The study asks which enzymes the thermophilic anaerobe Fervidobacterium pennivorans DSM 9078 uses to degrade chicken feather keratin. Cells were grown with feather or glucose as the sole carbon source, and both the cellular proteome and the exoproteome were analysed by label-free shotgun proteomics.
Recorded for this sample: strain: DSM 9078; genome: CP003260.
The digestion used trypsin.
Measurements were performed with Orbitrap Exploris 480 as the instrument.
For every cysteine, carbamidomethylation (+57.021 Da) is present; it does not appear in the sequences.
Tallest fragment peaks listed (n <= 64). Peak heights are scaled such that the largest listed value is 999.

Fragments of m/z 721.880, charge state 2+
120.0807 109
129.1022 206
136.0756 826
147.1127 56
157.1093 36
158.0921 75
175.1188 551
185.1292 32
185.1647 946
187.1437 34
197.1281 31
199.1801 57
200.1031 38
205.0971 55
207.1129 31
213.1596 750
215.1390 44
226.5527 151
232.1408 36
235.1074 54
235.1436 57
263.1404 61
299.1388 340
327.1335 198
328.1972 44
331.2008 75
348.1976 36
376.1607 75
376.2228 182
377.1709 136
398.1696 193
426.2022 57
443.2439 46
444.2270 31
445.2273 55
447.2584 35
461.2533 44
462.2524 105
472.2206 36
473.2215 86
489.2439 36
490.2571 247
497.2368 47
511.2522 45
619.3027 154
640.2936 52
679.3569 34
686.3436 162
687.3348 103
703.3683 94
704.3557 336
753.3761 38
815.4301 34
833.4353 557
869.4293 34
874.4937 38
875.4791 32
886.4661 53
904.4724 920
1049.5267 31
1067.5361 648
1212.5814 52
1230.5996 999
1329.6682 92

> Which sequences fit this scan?
IVYYALTELSDR, almost certain

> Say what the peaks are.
[(136.08, "immonium Y"), (157.11, "y1-H2O"), (158.09, "y1-NH3"), (175.12, "y1"), (185.13, "AL internal"), (185.16, "a2"), (187.14, "LT-CO internal"), (197.13, "LT-H2O internal"), (207.11, "YA-CO internal"), (213.16, "b2"), (215.14, "LT internal"), (235.11, "YA internal"), (235.14, "VY-CO internal"), (263.14, "VY internal"), (299.14, "YY-CO internal"), (327.13, "YY internal"), (376.22, "b3"), (398.17, "YYA internal"), (426.20, "VYY internal"), (444.23, "y8-NH3^2+"), (490.26, "y4"), (497.24, "VYYA internal"), (511.25, "YYAL internal"), (619.30, "y5"), (815.43, "y7-H2O"), (833.44, "y7"), (886.47, "y8-H2O"), (904.47, "y8"), (1049.53, "y9-H2O"), (1067.54, "y9"), (1212.58, "y10-H2O"), (1230.60, "y10"), (1329.67, "y11")]

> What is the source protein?
Asp23/Gls24 family envelope stress response protein (Ferpe_0904, H9UBX2), residues 20 to 31.

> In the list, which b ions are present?
b2 and b3.

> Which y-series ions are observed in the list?
y1, y4, y5, y7, y8, y9, y10 and y11.